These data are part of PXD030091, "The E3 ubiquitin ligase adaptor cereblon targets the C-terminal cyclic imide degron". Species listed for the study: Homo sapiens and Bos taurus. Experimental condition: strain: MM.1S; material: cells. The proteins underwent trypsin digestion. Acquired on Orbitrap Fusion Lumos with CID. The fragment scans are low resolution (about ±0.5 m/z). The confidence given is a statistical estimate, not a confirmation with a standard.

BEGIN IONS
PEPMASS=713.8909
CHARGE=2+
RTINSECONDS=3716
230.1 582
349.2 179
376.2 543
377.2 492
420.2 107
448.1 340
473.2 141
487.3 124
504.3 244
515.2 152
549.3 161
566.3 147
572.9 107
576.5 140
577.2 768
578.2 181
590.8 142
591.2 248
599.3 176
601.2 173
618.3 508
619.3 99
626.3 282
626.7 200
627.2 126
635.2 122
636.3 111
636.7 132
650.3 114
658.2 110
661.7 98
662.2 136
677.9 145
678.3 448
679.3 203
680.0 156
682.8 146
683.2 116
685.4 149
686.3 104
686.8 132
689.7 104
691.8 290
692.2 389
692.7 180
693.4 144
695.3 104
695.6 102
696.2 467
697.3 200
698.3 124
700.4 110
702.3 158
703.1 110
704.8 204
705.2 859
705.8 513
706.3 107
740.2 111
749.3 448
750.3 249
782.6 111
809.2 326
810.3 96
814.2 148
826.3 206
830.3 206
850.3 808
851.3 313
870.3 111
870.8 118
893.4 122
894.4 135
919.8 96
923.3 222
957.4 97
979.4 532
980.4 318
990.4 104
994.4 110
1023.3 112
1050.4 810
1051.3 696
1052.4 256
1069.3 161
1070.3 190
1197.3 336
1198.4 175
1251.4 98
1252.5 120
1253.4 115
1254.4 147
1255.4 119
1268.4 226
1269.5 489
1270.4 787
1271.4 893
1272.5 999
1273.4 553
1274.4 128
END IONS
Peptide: [TMT6plex]-FAETMNQK[TMT6plex]
Estimated confidence: secure
Next best: none found
Mods: a TMT 6/10/11-plex tag on the N-terminus and a TMT 6/10/11-plex tag on K8 | Formula: C57[13C]8H105N13[15N]2O18S | Calculated mass: 1425.7692 Da | Precursor mass error: -1.4 ppm | Backbone bonds with an ion: 7 of 7 | Residues the ladder does not order: none
Fragment annotation: 349.2 a1 | 376.2 y1 | 420.2 a2 | 448.1 b2 | 504.3 y2 | 549.3 a3 | 577.2 b3 | 578.2 b3 iso1 | 601.2 y3-NH3 | 618.3 y3 | 619.3 y3 iso1 | 678.3 b4 | 679.3 b4 iso1 | 704.8 precursor-H2O^2 | 705.8 precursor-NH3^2 | 749.3 y4 | 750.3 y4 iso1 | 809.2 b5 | 810.3 b5 iso1 | 850.3 y5 | 851.3 y5 iso1 | 923.3 b6 | 979.4 y6 | 980.4 y6 iso1 | 1050.4 y7